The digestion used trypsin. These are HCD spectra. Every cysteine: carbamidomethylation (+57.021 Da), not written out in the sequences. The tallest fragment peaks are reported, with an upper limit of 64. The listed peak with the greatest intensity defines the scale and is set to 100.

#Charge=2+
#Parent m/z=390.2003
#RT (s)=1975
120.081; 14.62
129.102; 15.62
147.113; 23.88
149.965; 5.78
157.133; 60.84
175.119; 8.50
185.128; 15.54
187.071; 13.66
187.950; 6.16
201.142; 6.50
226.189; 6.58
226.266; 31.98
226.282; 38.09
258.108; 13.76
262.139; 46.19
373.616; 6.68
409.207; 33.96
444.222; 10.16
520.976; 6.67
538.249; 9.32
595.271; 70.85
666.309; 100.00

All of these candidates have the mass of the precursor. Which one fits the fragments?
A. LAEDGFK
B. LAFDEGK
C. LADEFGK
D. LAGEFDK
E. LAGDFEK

It is D, LAGEFDK. Matched ions (b and y): 4 for A, 4 for B, 4 for C, 7 for D and 5 for E.

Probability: 99%
What each peak is: 147.113 -> y1, 262.139 -> y2, 409.207 -> y3, 538.249 -> y4, 595.271 -> y5, 666.309 -> y6, 185.128 -> b2, 129.102 -> y1-18, 157.133 -> a2, 187.071 -> internal GE, 258.108 -> internal AGE, 120.081 -> immonium F